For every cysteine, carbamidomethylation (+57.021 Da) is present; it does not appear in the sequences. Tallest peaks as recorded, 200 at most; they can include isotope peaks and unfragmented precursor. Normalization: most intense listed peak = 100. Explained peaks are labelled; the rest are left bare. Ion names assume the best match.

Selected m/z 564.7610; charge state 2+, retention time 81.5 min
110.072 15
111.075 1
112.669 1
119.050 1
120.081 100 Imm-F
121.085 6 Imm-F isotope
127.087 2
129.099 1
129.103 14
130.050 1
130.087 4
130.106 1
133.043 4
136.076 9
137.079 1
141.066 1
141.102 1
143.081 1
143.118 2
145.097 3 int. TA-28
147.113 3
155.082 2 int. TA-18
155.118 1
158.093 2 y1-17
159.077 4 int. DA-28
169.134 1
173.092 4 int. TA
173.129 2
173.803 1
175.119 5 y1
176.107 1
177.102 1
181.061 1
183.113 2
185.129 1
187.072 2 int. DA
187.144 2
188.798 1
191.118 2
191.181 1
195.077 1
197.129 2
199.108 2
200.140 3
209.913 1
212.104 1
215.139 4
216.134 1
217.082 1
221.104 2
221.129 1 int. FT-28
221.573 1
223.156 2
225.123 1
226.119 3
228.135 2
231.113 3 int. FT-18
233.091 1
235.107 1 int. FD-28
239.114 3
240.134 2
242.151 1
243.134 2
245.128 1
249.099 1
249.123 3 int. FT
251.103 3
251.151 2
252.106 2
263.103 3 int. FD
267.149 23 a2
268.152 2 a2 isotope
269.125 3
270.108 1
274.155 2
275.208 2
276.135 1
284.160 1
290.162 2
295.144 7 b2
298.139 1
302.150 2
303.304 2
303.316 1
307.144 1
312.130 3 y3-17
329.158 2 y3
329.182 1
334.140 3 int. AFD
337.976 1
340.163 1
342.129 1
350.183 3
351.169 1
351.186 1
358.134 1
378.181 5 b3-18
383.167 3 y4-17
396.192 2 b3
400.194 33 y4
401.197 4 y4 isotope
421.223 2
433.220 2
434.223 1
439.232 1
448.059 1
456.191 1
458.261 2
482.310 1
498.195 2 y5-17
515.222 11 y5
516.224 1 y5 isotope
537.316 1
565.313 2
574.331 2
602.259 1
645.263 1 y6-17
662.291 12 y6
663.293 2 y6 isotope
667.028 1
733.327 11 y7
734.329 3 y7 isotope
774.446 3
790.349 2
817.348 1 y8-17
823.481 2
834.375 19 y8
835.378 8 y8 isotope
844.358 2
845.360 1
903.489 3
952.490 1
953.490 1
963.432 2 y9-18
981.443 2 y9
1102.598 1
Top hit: FFTAFDAN[Ammonia-loss]GR
Probability correct: 0.75
Competing matches: none in contention
Precursor neutral mass: 1127.507 Da

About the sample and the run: Source species: Mus musculus. Recorded for this sample: strain: C57BL/6J; material: isolated lung alveolar type 2 cells; genotype: wild type (WT/CreERT). Digested with trypsin. Instrument used: Q Exactive HF. Fragmentation used: HCD.